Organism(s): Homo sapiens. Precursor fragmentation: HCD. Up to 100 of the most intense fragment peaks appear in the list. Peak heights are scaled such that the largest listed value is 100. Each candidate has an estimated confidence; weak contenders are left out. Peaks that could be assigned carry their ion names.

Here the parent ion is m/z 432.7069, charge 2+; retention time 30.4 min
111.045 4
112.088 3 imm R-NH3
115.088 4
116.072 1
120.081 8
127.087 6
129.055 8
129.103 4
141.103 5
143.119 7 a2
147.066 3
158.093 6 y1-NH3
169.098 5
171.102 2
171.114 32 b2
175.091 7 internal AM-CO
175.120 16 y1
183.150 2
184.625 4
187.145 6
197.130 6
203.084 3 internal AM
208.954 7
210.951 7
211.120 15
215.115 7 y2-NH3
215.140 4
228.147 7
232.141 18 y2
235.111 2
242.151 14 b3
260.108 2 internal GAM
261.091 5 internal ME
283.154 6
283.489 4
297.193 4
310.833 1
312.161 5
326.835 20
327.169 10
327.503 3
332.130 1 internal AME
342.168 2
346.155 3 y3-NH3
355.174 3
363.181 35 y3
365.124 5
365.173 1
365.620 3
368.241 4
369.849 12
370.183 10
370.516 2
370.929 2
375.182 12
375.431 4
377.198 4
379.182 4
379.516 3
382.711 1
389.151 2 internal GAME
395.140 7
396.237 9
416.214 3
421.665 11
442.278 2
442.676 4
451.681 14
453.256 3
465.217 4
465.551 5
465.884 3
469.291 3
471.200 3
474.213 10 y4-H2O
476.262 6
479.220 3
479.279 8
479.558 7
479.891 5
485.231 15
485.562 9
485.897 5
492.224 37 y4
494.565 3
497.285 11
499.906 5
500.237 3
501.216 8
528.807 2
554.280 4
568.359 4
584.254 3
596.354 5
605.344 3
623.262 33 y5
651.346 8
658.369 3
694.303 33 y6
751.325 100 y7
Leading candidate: LGAMEMGR (prob. 0.99)
Modifications: none
Calculated monoisotopic mass: 863.3993 Da
Precursor mass error: -0.1 ppm
Share of listed intensity explained: 47%
Bond coverage: 7 of 7
Observed mass: 863.399 Da
Stretches of unproven order: none